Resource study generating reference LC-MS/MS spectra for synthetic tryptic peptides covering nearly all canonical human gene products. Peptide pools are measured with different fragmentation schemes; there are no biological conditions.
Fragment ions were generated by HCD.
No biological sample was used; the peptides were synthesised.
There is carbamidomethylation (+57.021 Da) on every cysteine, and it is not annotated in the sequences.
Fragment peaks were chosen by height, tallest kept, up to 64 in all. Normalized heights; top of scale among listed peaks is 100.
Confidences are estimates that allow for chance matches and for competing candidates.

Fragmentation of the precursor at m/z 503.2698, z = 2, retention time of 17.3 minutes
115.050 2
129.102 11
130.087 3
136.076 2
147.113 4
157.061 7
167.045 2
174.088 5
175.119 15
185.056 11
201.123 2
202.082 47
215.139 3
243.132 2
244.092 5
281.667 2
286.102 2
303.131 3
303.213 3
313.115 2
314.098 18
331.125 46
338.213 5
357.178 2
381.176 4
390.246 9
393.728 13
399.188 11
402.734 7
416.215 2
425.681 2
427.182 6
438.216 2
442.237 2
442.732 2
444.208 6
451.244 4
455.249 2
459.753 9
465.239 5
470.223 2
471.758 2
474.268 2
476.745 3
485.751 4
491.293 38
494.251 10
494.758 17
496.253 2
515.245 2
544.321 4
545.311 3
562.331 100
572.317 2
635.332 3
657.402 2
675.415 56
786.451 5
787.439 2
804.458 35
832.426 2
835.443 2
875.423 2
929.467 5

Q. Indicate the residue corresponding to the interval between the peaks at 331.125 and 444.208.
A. Observed difference: 113.083. Matching residue: leucine or isoleucine (L/I). Residue mass: 113.084.

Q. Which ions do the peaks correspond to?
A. 175.119 = y1 +R | 303.213 = y2 +K | 390.246 = y3 +S | 491.293 = y4 +T | 562.331 = y5 +A | 281.667 = y5^2 | 675.415 = y6 +L | 338.213 = y6^2 | 804.458 = y7 +E | 402.734 = y7^2 | 459.753 = y8^2 +N | 202.082 = b2 +SN | 331.125 = b3 +E | 444.208 = b4 +L | 515.245 = b5 +A | 416.215 = b8^2 +TSK | 474.268 = y4-NH3 | 544.321 = y5-H2O | 657.402 = y6-H2O | 786.451 = y7-H2O | 393.728 = y7-H2O^2 | 451.244 = y8-NH3^2 | 185.056 = b2-NH3 | 313.115 = b3-H2O | 314.098 = b3-NH3 | 427.182 = b4-NH3 | 174.088 = a2 | 303.131 = a3 | 494.758 = precursor-NH3^2 | 215.139 = int EL-CO | 243.132 = int EL | 244.092 = int NE | 357.178 = int NEL

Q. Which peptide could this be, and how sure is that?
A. SNELATSKR 99%